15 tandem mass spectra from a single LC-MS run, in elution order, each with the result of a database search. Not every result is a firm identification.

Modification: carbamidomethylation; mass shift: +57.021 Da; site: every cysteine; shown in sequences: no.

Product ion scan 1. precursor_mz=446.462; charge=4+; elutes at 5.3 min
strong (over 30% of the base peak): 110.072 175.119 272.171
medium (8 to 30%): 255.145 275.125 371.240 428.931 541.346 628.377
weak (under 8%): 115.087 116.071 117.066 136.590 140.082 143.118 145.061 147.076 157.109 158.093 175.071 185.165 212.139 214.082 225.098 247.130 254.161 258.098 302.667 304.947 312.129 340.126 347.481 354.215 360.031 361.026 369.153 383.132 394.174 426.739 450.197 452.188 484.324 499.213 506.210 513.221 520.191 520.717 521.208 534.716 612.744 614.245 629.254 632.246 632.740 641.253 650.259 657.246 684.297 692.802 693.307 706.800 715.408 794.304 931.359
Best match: no reliable match
Measured neutral mass: 1781.819 Da

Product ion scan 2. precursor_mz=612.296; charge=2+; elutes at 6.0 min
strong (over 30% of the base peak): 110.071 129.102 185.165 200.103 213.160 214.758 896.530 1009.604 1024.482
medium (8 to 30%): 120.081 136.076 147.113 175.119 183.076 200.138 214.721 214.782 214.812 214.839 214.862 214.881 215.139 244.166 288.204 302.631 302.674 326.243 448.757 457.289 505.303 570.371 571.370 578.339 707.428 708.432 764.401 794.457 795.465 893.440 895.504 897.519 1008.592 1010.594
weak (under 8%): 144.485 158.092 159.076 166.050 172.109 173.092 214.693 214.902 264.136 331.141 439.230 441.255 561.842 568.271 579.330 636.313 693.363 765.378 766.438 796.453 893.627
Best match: AQMEADFQRK
How sure: strong, 95%
Modifications: none
Backbone bonds with an ion: 6 of 9
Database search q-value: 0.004
From protein: V-type proton ATPase subunit G (LOC100844839, I1J1E9)
Location: 51-60
Measured neutral mass: 1222.577 Da
Residues the ladder does not order: A1-Q2, F7-R9
Marked peaks: b2 (200.10); y1-H2O (129.10); y8 (1024.48); b2-NH3 (183.08); y6 (764.40); y4 (578.34); y7 (893.44); y1 (147.11); F immonium (120.08); y5 (693.36); b3 (331.14); a2 (172.11)

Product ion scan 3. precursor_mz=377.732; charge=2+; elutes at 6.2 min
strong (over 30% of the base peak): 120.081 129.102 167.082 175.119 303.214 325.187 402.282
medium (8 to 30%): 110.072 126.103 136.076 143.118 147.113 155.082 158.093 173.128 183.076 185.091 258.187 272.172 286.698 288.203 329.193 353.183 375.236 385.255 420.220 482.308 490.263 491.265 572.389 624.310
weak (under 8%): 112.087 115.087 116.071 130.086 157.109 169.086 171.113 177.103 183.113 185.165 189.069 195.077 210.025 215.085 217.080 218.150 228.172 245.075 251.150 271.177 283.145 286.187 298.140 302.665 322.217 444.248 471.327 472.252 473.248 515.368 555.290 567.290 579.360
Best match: (-17.03)-QAGLVKR
How sure: very strong, 99%
Modifications: cyclisation to pyroglutamate on the N-terminus
Backbone bonds with an ion: 6 of 6
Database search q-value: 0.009
Measured neutral mass: 753.449 Da
Residues the ladder does not order: none
Marked peaks: y1 (175.12); y3 (402.28); y2 (303.21); a4 (325.19); int GL-CO (143.12); y5(2+) (286.70); a2 (155.08); y5 (572.39); b4 (353.18); b2 (183.08); y3-NH3 (385.26); y1-NH3 (158.09); y4(2+) (258.19); y4 (515.37); R-NH3 immonium (112.09); y6(2+) (322.22); y2-NH3 (286.19); int GL (171.11); y1-H2O (157.11); int VK (228.17)

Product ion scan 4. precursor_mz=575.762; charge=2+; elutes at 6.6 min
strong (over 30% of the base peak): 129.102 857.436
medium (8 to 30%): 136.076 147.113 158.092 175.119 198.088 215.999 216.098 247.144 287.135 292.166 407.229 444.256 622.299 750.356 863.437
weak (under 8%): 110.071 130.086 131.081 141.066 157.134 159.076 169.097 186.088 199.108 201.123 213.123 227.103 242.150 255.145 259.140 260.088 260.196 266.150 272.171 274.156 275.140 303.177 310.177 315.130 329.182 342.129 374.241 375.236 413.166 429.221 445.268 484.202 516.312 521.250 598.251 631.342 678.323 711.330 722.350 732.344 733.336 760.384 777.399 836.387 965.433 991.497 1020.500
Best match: NAENYDPTAR
How sure: moderate, 75%
Measured neutral mass: 1149.509 Da
Marked peaks: y4 (444.26); y1 (175.12); a2 (158.09); a3 (287.14); Y immonium (136.08); b2 (186.09); y7 (836.39); y8 (965.43); b3 (315.13); y6 (722.35)

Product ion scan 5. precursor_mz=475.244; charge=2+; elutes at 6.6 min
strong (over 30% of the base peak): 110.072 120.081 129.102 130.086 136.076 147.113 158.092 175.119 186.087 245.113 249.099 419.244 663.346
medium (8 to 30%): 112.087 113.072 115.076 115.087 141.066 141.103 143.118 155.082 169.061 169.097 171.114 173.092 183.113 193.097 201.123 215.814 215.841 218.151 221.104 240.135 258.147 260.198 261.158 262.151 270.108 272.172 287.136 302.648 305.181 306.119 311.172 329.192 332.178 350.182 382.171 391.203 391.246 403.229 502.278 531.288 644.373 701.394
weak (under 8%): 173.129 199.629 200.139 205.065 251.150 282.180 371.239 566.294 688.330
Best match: unknown
Measured neutral mass: 948.473 Da

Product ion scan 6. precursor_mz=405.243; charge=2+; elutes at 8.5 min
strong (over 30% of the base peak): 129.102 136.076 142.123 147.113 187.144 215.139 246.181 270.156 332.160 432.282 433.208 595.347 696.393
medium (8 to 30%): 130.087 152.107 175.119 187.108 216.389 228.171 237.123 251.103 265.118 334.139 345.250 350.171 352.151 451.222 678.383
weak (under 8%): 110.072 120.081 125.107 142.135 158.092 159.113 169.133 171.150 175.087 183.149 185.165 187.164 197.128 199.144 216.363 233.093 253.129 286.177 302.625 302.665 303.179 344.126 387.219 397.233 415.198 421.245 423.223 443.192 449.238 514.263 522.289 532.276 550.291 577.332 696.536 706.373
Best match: ITYSVVK
How sure: strong, 95%
Modifications: none
Backbone bonds with an ion: 6 of 6
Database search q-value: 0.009
From protein: V-type proton ATPase catalytic subunit A (LOC100842214, I1GVU2)
Location: 567-573
Measured neutral mass: 808.471 Da
Residues the ladder does not order: none
Marked peaks: y6 (696.39); a2 (187.14); y5 (595.35); y2 (246.18); y1 (147.11); int YSV-H2O (332.16); b2 (215.14); y4 (432.28); Y immonium (136.08); y1-H2O (129.10); int TYS-H2O (334.14); int YSV (350.17); y1-NH3 (130.09); y3 (345.25); int TYS (352.15); int TY-CO (237.12); int TY (265.12); int YS (251.10); y2-H2O (228.17); int TYSV (451.22); y6-H2O (678.38); int SV (187.11); b2-H2O (197.13); int YS-H2O (233.09); int YSVV (449.24); int SVV (286.18); y5-H2O (577.33); int SV-CO (159.11); int VV-CO (171.15); int VV (199.14)

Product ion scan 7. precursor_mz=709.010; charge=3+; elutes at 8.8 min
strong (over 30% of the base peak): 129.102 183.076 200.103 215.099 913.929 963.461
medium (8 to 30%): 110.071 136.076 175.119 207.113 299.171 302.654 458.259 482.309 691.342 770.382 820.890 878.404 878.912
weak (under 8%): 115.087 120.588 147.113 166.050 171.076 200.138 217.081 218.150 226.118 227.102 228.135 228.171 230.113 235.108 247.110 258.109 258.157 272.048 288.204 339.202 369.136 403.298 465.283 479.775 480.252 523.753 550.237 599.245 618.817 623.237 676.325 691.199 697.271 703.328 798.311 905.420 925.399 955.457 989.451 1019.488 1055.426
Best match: none found
Measured neutral mass: 2124.008 Da

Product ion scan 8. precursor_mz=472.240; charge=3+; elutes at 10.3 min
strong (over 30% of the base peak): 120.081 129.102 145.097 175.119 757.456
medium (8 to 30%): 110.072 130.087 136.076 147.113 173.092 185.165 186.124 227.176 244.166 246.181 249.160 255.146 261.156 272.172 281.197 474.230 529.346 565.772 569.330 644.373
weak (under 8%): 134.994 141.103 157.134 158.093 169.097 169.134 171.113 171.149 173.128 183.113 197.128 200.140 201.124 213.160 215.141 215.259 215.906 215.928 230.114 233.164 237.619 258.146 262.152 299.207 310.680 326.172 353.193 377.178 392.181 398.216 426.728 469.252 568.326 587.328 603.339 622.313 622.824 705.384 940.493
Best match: IYLHEEGVPSDR
How sure: weak, 45%
Measured neutral mass: 1413.698 Da
Marked peaks: y1 (175.12); H immonium (110.07); Y immonium (136.08); b4-H2O(2+) (255.15); y4 (474.23); a2 (249.16); y4(2+) (237.62); y3 (377.18); y1-NH3 (158.09)

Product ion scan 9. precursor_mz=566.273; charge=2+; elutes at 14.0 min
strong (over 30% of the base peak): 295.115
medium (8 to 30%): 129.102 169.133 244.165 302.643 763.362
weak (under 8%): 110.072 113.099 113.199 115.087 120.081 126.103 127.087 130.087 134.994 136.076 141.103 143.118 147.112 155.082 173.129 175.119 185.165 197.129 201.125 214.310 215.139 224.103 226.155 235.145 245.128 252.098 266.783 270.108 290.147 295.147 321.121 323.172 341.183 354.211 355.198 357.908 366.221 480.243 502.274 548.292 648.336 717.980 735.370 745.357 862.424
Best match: no peptide assigned
Measured neutral mass: 1130.531 Da

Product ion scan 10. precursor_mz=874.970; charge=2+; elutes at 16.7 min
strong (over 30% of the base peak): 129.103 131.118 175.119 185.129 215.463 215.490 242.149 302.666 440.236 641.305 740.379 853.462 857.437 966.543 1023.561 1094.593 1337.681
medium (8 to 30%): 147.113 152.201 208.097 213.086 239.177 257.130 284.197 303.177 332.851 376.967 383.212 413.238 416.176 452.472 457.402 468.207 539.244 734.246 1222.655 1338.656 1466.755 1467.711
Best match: LAVENGAAGIIVSNHGAR
How sure: strong, 90%
Modifications: none
Backbone bonds with an ion: 13 of 17
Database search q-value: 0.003
Measured neutral mass: 1747.925 Da
Residues the ladder does not order: L1-A2, G6-A7, S13-N14, G16-A17
Marked peaks: y8 (853.46); b2 (185.13); y7 (740.38); y10 (1023.56); int AGI (242.15); y11 (1094.59); y1 (175.12); y6 (641.31); y4 (440.24); y9 (966.54); y3 (303.18); y13 (1222.66); b3 (284.20); b4 (413.24)

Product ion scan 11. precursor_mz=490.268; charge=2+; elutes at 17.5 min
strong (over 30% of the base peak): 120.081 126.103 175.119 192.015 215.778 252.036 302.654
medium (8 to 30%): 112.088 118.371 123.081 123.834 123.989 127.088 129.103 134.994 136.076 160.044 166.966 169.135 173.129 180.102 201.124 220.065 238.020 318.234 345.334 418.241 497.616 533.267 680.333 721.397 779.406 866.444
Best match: LSVFDAATR
How sure: very strong, 99%
Modifications: none
Backbone bonds with an ion: 6 of 8
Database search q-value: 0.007
From protein: Aconitate hydratase (LOC100838918, A0A0Q3F6L1)
Location: 842-850
Measured neutral mass: 978.521 Da
Residues the ladder does not order: A6-T8
Marked peaks: F immonium (120.08); y1 (175.12); y6 (680.33); y4 (418.24); y7 (779.41); y5 (533.27); b2 (201.12); a2 (173.13); y8 (866.44); R-NH3 immonium (112.09)

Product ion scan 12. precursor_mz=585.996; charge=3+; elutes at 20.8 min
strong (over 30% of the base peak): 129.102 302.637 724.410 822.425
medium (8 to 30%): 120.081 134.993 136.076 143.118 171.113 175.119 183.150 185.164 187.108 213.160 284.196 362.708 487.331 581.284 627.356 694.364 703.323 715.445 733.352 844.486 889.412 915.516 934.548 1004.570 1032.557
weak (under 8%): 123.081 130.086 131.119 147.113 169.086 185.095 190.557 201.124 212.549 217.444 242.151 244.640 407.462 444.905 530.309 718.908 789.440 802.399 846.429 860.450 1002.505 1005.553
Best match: NRFYLQPLPPAAAAAR
How sure: strong, 90%
Modifications: none
Backbone bonds with an ion: 7 of 15
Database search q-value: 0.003
From protein: Uncharacterized protein (BRADI_1g25430v3, A0A2K2DL14)
Location: 156-171
Measured neutral mass: 1754.966 Da
Residues the ladder does not order: N1-Y4, P7-L8
Marked peaks: y8 (724.41); b6 (822.43); y1 (175.12); y7 (627.36); b5 (694.36); b4 (581.28); F immonium (120.08); Y immonium (136.08); y8(2+) (362.71); b8 (1032.56); a8 (1004.57); y10 (934.55); int LQ (242.15); y6 (530.31)

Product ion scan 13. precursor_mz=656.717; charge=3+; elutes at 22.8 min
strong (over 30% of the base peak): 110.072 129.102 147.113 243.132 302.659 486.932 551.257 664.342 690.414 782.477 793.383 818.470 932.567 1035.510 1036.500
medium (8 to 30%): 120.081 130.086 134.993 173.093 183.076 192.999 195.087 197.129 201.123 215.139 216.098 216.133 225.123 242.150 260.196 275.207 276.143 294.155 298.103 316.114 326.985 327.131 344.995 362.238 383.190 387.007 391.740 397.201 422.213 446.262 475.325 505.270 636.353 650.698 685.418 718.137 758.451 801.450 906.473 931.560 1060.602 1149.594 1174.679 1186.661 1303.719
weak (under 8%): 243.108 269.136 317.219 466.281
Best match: EADIKNRFVLPPNLTLK
How sure: strong, 90%
Modifications: none
Backbone bonds with an ion: 5 of 16
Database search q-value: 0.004
Measured neutral mass: 1967.129 Da
Residues the ladder does not order: E1-D3, I4-L10, P12-T15
Marked peaks: y1-H2O (129.10); y1 (147.11); y7 (782.48); y1-NH3 (130.09); F immonium (120.08); b3-H2O (298.10); y7(2+) (391.74); b2-H2O (183.08); y2 (260.20); b10 (1186.66); b3 (316.11); a2 (173.09); y6 (685.42)

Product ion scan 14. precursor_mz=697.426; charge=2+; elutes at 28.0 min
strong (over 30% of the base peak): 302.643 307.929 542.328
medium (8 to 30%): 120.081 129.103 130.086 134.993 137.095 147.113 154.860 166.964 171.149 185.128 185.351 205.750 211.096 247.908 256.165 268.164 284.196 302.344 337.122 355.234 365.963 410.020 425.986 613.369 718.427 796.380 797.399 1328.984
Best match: unassigned
Measured neutral mass: 1392.837 Da

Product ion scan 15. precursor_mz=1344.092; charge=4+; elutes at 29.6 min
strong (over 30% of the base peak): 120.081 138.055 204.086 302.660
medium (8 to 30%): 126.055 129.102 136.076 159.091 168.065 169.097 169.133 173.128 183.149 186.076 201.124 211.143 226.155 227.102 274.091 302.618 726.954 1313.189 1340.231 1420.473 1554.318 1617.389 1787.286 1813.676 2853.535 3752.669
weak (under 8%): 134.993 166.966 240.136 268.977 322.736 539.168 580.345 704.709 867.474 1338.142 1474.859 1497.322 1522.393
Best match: no reliable match
Measured neutral mass: 5372.339 Da

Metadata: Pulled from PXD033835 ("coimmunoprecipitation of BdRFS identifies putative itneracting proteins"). The specimen is from Brachypodium distachyon. The sample was digested using trypsin. Which instrument and fragmentation? Q Exactive HF and HCD.